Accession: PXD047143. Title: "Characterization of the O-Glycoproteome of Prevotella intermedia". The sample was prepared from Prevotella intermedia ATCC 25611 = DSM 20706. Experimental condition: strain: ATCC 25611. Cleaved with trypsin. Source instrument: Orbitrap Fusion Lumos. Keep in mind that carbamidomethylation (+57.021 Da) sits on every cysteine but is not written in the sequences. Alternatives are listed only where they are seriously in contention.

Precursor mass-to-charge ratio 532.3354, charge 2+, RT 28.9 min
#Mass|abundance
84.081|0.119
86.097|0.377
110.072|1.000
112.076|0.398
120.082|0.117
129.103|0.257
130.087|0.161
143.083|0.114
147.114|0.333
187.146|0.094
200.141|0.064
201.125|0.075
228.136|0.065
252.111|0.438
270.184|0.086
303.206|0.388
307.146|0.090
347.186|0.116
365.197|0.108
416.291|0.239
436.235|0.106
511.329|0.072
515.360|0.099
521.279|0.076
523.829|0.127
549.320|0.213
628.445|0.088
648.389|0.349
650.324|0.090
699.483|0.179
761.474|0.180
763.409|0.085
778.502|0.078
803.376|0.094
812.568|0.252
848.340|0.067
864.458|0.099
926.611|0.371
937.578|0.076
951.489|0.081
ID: HNLALVLK[+27.9949]K
Estimated confidence: fairly high
PTMs: formylation on K8
Formula: C49H86N14O12
Calculated mass: 1062.6550 Da
Precursor error: +1.2 ppm
Cleavages seen: 8 of 8
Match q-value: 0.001
Observed mass: 1062.656 Da
Residues the ladder does not order: none
Labelled peaks: Imm-H = 110.072; b2 = 252.111; y2 = 303.206; Imm-L/I = 86.097; y8 = 926.611; b6 = 648.389; y1 = 147.114; y1-H2O = 129.103; y7 = 812.568; y3 = 416.291; b5 = 549.320; b7 = 761.474; y6 = 699.483; y1-NH3 = 130.087; parent-NH3++ = 523.829; Imm-K-NH3 = 84.081; b3-H2O = 347.186; b3 = 365.197; b4 = 436.235; y4 = 515.360; y5 = 628.445; int. LK[+27.9949] = 270.184; int. NL = 228.136; int. NL-CO = 200.141